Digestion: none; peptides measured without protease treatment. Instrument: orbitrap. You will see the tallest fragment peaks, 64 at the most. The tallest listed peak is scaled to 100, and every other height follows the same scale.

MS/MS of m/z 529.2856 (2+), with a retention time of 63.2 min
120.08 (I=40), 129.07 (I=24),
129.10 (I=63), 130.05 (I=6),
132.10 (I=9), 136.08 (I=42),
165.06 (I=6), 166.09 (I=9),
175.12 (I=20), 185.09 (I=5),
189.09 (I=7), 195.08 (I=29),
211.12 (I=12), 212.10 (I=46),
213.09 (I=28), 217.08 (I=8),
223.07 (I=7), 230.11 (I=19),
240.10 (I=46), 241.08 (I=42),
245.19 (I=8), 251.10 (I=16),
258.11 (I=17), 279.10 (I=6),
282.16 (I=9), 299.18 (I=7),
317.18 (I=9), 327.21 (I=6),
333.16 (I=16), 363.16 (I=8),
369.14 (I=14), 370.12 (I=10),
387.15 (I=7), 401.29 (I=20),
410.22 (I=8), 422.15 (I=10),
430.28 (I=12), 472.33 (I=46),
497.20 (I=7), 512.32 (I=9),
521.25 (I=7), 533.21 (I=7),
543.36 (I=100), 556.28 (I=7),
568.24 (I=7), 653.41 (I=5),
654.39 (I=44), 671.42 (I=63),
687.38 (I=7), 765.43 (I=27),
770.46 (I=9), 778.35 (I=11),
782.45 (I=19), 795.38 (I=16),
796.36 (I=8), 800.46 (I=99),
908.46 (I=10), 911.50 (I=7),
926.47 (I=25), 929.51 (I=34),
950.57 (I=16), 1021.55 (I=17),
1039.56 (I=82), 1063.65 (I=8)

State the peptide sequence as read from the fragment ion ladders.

In neutral form, the 2+ precursor at m/z 529.2856 has a mass of 1056.557 Da.

y-ion series, C-terminus onward, starting at 19.018 (water plus a proton):
y1 132.10: +113.08 = L/I
y2 245.19: +113.09 = L/I
y3 401.29: +156.10 = R
y4 472.33: +71.04 = A
y5 543.36: +71.03 = A
y6 671.42: +128.06 = Q
y7 800.46: +129.04 = E
y8 929.51: +129.05 = E
Final y -> MH+: 128.05 = Q

The b series goes from the N-terminus, and its starting value is a proton (1.007):
b2 258.11: +257.10 = a gap that may be A + W, or E + Q (this step gives no order)
b3 387.15: +129.04 = E
b 926.47: +539.32 = unidentified residues
Taking water and the last b ion from MH+ leaves 113.08 = L/I

This spectrum was matched to QEEQAARLL, which has a computed mass of 1056.556 Da. The ladders do not distinguish L from I.

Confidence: 99%
Annotated peaks: 132.10 is y1, 245.19 is y2, 401.29 is y3, 472.33 is y4, 543.36 is y5, 671.42 is y6, 800.46 is y7, 929.51 is y8, 258.11 is b2, 387.15 is b3, 926.47 is b8, 654.39 is y6-17, 782.45 is y7-18, 911.50 is y8-18, 240.10 is b2-18, 241.08 is b2-17, 369.14 is b3-18, 370.12 is b3-17, 497.20 is b4-18, 568.24 is b5-18, 795.38 is b7-18, 796.36 is b7-17, 908.46 is b8-18, 230.11 is a2, 299.18 is int. AAR